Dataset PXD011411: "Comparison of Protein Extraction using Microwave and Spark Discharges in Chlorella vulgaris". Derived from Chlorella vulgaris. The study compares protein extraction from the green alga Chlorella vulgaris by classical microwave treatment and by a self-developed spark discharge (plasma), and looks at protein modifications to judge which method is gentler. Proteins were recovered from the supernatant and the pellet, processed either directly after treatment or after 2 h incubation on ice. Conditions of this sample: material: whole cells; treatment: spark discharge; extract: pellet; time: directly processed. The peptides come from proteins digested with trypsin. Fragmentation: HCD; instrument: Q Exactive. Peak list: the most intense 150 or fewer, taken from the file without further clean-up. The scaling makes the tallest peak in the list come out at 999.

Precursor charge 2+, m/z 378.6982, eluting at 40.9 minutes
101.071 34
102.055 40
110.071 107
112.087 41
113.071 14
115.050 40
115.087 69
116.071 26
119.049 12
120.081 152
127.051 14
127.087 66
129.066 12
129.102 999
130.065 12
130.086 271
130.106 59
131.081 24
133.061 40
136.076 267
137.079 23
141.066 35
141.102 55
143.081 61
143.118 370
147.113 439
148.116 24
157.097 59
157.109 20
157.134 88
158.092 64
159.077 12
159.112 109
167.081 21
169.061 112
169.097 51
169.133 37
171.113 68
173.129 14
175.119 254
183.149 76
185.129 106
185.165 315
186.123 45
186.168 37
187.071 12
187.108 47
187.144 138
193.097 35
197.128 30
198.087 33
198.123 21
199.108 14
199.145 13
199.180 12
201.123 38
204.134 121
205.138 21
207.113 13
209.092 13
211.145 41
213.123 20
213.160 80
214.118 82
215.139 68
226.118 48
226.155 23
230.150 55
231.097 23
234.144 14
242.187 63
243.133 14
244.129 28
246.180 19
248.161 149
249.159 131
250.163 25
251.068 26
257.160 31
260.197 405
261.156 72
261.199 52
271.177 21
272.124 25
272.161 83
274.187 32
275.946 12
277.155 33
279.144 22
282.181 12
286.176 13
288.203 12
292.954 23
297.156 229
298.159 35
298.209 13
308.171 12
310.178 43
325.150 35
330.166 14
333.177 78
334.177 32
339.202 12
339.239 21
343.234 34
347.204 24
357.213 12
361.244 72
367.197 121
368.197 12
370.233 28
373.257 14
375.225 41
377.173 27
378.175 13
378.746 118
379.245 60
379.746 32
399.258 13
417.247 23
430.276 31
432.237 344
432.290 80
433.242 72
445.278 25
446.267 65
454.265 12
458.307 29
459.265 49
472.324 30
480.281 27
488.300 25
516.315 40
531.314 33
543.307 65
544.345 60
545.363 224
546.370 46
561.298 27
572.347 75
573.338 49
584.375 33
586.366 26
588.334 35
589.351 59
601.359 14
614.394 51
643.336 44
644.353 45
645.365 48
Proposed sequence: [Gln->pyro-Glu]-QGGVGDLK 99%
Molecular formula: C32H53N9O12
Calculated mass: 755.3814 Da
Mass error: +0.6 ppm
Explained intensity: 30%
Cleavages seen: 6 of 7
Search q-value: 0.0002
Order not fixed by the main ion series: Q1-G2
Peaks accounted for:
* 129.102 = y1-H2O
* 147.113 = y1
* 260.197 = y2
* 130.086 = y1-NH3
* 297.156 = a4
* 169.061 = b2
* 214.118 = int GGV
* 242.187 = y2-H2O
* 130.106 = y1-H2O isotope
* 261.199 = y2 isotope
* 375.225 = y3
* 588.334 = y6
* 325.150 = b4
* 298.159 = a4 isotope
* 141.066 = a2
* 101.071 = imm(Q)
* 198.087 = a3
* 531.314 = y5
* 272.124 = int VGD
* 148.116 = y1 isotope
* 357.213 = y3-H2O